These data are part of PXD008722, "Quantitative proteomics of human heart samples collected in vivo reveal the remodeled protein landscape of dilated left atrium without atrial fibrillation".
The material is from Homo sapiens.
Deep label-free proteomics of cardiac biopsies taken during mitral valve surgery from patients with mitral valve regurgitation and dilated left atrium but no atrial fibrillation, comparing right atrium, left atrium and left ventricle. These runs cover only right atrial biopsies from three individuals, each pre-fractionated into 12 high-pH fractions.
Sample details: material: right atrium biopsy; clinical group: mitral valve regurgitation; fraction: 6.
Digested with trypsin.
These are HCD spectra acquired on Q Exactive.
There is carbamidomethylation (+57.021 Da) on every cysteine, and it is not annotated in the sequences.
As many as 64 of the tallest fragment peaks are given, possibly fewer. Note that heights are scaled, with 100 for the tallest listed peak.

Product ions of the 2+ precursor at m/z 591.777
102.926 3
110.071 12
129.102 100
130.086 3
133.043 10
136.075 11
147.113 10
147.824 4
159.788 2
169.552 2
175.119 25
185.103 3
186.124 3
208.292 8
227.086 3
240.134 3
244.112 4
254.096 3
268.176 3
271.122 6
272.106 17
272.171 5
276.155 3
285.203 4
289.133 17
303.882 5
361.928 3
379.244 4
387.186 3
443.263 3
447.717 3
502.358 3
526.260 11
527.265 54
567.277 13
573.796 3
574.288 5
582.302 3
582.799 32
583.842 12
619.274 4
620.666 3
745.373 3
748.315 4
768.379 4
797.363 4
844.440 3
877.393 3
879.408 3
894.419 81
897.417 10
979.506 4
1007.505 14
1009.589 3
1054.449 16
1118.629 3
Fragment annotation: y1-H2O = 129.102, y7 = 894.419, b2 = 289.133, b2-NH3 = 272.106, y8 = 1054.449, y4 = 567.277, imm. Y = 136.075, imm. C(cam) = 133.043, y1 = 147.113, b2-H2O = 271.122, internal PTEYQE = 748.315, internal PTEYQ = 619.274, y6 = 797.363, y3-NH3 = 387.186, y7-NH3 = 877.393, y2 = 276.155, y1-NH3 = 130.086, y7++ = 447.717
Sequence: KCPTEYQEK
Conf.: 99%
Mods: only the fixed ones | Bonds covered: 6 of 8 | Neutral mass: 1181.539 Da